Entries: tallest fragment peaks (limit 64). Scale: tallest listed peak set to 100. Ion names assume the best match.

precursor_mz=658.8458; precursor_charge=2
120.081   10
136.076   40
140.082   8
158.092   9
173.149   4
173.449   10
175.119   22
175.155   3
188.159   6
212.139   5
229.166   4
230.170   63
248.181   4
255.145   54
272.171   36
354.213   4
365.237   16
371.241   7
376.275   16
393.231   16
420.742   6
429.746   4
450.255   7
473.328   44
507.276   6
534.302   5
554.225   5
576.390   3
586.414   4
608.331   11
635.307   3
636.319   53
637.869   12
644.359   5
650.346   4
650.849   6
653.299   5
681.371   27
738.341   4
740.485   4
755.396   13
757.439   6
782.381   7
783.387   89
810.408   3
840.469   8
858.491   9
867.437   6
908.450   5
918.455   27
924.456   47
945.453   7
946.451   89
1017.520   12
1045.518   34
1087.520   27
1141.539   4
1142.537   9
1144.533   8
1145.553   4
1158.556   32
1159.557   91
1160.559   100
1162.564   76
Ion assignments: 120.08: immonium F; 136.08: immonium Y; 158.09: y1-NH3; 175.12: y1; 230.17: cleaved tag; 255.15: y2-NH3; 272.17: y2; 354.21: y3-NH3; 365.24: a1; 371.24: y3; 393.23: b1; 450.26: b2; 507.28: b3; 534.30: y4; 636.32: b4; 681.37: y5; 755.40: a5; 783.39: b5; 810.41: y6; 867.44: y7; 918.46: a6; 924.46: y8; 946.45: b6; 1017.52: a7; 1045.52: b7
Peptide: (tmt)-YGGEFYVPR
Conf.: confident, 99%
Close rivals: none in contention
Modified residues: a TMT 6/10/11-plex tag on the N-terminus
Theoretical neutral mass: 1315.6764 Da
Backbone bonds with an ion: 8 of 8
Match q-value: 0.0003
Order not fixed by the main ion series: none

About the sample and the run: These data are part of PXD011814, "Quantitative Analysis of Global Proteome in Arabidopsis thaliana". The sample is from Arabidopsis thaliana. Sample conditions: material: seedling. Protease for the digest: trypsin. Spectra from Q Exactive, fragmentation method HCD.